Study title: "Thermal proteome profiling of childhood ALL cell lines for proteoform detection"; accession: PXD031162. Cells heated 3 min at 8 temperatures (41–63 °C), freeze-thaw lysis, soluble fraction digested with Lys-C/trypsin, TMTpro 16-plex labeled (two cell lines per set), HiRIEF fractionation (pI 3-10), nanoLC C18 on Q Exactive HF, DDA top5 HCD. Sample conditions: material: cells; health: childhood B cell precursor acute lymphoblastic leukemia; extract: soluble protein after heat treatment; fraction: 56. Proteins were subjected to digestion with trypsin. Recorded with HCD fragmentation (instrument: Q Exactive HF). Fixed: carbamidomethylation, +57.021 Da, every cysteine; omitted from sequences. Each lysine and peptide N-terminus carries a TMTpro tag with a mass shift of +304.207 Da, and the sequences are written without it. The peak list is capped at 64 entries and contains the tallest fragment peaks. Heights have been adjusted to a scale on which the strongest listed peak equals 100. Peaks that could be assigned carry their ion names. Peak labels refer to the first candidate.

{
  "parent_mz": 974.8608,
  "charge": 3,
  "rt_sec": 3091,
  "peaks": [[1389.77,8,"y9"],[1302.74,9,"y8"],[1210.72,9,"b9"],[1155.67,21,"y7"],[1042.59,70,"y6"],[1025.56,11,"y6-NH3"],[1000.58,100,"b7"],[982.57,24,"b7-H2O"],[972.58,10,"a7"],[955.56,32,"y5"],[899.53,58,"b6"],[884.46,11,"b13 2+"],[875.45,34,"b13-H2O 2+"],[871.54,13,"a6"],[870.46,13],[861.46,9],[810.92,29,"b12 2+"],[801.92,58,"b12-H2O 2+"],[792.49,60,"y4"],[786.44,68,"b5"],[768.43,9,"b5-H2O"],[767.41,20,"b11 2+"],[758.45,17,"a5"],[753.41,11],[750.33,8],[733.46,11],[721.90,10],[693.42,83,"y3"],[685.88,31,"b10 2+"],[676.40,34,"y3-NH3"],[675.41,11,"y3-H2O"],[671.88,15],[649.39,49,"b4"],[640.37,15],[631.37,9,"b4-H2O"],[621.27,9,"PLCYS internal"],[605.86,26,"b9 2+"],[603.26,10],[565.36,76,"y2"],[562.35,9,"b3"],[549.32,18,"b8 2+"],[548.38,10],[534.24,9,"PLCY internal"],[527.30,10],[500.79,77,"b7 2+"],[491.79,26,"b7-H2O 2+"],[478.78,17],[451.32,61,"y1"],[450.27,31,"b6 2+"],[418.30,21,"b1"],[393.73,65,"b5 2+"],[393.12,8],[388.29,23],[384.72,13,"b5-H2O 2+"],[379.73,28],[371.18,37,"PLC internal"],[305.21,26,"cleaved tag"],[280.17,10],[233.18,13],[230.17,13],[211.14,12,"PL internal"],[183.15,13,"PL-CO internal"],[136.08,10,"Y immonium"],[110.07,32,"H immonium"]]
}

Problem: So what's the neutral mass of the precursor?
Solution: Subtract 1.00728 from the m/z and multiply the result by 3: 2921.561 Da.

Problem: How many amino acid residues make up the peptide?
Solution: 20 amino acid residues.

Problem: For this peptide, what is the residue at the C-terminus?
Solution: K, lysine.

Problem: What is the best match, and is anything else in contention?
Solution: LSGSHLTPLCYSFISYVQNK (almost certain)

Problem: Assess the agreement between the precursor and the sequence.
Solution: m/z calculated: 974.8608. Resulting error: 0.0 ppm.